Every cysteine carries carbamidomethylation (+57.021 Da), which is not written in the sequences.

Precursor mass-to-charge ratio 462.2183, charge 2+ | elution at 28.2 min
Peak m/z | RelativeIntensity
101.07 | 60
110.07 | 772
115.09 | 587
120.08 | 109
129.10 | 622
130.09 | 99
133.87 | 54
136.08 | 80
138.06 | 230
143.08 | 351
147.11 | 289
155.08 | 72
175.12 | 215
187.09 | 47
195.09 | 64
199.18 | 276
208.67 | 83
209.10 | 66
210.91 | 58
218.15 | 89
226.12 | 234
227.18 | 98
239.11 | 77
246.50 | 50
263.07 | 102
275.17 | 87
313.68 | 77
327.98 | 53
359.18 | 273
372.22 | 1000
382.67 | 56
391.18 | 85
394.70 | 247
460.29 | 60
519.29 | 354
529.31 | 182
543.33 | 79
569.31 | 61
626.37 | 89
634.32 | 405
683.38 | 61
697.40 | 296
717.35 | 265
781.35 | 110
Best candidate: AAM[Oxidation]DFPGAK - almost certain
Error: +0.2 ppm; Cleavages seen: 7 of 8; Precursor neutral mass: 922.422 Da; Residues whose order the peaks leave open: none
Fragment ions:
  115.09 a2
  120.08 immonium F
  129.10 y1-H2O
  130.09 y1-NH3
  143.08 b2
  147.11 y1
  155.08 int PG
  218.15 y2
  226.12 b3-CH4SO
  263.07 int M[Oxidation]D
  275.17 y3
  359.18 y7-CH4SO++
  372.22 y4
  382.67 y7-NH3++
  391.18 y7++
  519.29 y5
  634.32 y6
  717.35 y7-CH4SO
  781.35 y7

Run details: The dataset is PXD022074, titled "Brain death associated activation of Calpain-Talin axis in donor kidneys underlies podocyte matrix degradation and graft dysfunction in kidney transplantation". The specimen is from Homo sapiens. Conditions of this sample: run type: fraction series; material: kidney cortex biopsy, pooled; fraction: gel slice 15. The protease used was trypsin. Data were collected on Q Exactive HF.